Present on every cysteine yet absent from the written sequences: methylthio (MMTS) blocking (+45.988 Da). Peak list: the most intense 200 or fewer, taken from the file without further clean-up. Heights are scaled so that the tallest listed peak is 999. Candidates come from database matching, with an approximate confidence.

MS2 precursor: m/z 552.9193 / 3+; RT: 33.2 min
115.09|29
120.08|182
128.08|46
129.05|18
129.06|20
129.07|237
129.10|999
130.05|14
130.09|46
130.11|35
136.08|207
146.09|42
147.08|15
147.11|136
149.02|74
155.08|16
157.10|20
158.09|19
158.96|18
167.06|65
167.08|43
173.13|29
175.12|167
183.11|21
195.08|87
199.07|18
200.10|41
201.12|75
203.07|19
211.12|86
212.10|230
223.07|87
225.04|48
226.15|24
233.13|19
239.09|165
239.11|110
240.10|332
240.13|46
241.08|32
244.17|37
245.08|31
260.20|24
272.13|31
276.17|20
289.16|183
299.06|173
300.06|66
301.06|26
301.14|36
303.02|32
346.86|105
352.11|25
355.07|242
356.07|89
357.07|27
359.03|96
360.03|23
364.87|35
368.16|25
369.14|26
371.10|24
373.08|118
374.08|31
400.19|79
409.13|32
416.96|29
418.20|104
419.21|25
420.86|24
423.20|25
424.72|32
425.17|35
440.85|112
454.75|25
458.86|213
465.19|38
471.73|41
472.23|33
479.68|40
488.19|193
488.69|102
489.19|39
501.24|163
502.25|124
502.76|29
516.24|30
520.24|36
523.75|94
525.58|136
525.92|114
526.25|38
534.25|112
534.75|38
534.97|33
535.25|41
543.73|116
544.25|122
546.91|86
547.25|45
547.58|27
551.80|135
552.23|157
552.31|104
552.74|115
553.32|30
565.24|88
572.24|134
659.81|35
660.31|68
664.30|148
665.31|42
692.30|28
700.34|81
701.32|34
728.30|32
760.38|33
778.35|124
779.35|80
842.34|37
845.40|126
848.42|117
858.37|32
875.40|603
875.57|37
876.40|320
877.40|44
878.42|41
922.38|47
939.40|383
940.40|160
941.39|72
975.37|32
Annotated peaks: 175.12 [y1+ +R] | 289.16 [y2+ +N] | 418.20 [y3+ +E] | 565.24 [y4+ +M(ox)] | 728.30 [y5+ +Y] | 842.34 [y6+ +N] | 939.40 [y7+ +P] | 534.25 [y8++ +K] | 158.09 [y1-NH3+] | 272.13 [y2-NH3+] | 400.19 [y3-H2O+] | 501.24 [y4-CH4SO+] | 664.30 [y5-CH4SO+] | 778.35 [y6-CH4SO+] | 875.40 [y7-CH4SO+] | 502.25 [y8-CH4SO++] | 692.30 [y11-NH3++] | 239.11 [b2-H2O+] | 240.10 [b2-NH3+] | 368.16 [b3-H2O+] | 369.14 [b3-NH3+] | 425.17 [b4-H2O+] | 572.24 [b5-H2O+] | 700.34 [b6-H2O+] | 701.32 [b6-NH3+] | 546.91 [prec-H2O+++] | 120.08 [imm(F)] | 136.08 [imm(Y)] | 419.21 [y3+ iso1] | 534.75 [y8++ iso1] | 535.25 [y8++ iso2] | 547.25 [prec-H2O+++ iso1] | 547.58 [prec-H2O+++ iso2] | 665.31 [y5-CH4SO+ iso1] | 779.35 [y6-CH4SO+ iso1] | 876.40 [y7-CH4SO+ iso1] | 877.40 [y7-CH4SO+ iso2] | 940.40 [y7+ iso1]
What it could be: {"QQEGFKPNYM(ox)ENR": 0.99}
Modified residues: oxidation on M10 | Backbone bonds with an ion: 8 of 12 | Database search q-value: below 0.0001 | Protein match: Paraspeckle component 1 (PSPC1, Q8WXF1) | Location: 375-387 | Taxon: Homo sapiens | Measured neutral mass: 1655.736 Da | Residues whose order the peaks leave open: Q1-F5

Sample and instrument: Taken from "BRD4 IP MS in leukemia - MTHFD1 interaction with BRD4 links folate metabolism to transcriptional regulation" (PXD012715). The sample was sourced from Homo sapiens. Conditions of this sample: material: nuclear extract of leukemia cells; extract: BRD4 immunopurification, on-bead digest. The proteins underwent trypsin digestion. Note that the data were acquired on Q Exactive with HCD fragmentation.